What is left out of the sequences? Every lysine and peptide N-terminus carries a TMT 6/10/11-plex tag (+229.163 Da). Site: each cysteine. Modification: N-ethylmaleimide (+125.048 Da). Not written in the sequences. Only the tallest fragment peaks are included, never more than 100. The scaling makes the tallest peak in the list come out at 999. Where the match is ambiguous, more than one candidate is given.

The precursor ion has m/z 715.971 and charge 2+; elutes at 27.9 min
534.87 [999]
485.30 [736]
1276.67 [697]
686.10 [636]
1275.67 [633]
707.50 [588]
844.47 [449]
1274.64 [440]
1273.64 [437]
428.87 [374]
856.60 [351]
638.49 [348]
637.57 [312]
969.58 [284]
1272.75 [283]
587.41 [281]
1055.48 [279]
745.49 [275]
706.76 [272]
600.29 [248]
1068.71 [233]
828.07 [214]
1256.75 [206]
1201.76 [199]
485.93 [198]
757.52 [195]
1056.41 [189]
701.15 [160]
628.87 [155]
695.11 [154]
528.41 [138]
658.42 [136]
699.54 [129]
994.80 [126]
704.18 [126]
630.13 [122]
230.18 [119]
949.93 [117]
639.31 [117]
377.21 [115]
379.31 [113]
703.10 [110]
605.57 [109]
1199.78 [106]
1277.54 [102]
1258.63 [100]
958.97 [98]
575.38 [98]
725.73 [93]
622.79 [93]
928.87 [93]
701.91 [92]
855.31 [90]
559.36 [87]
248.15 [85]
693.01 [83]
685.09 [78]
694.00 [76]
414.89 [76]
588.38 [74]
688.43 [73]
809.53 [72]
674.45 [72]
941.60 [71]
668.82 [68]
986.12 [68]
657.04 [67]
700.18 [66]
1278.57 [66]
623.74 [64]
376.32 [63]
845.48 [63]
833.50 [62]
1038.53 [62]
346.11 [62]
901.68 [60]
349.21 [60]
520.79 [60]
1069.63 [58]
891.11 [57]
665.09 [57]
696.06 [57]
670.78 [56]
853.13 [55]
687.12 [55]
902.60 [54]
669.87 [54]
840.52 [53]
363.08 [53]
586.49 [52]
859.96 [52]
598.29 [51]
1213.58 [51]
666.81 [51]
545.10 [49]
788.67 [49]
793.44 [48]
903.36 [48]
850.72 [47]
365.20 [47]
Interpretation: KVAVLVMGR
Est. probability: 0.99
Other possibilities: none found
Modified residues: only the fixed ones; Molecular formula: C59[13C]8H121N15[15N]2O14S; Calculated mass: 1429.9209 Da; Explained intensity: 33%; Protein match: GDH/6PGL endoplasmic bifunctional protein (H6pd, Q8CFX1); Protein's organism: Mus musculus; Order not fixed by the main ion series: none
Peak annotations: 363.08 y3; 575.38 y5; 674.45 y6; 745.49 y7; 844.47 y8; 587.41 b1; 757.52 b3; 856.60 b4; 428.87 b4^2+; 969.58 b5; 485.30 b5^2+; 1068.71 b6; 534.87 b6^2+; 1199.78 b7; 1256.75 b8; 628.87 b8^2+; 346.11 y3-NH3; 559.36 a1; 658.42 a2; 588.38 b1 isotope; 845.48 y8 isotope; 1069.63 b6 isotope

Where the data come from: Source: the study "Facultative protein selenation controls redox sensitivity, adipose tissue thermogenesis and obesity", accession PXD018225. Derived from Mus musculus. Proteins were digested with trypsin. Note that the data were acquired on LTQ Orbitrap Velos with CID fragmentation. Fragment masses are of low resolution, good to about 0.5 m/z.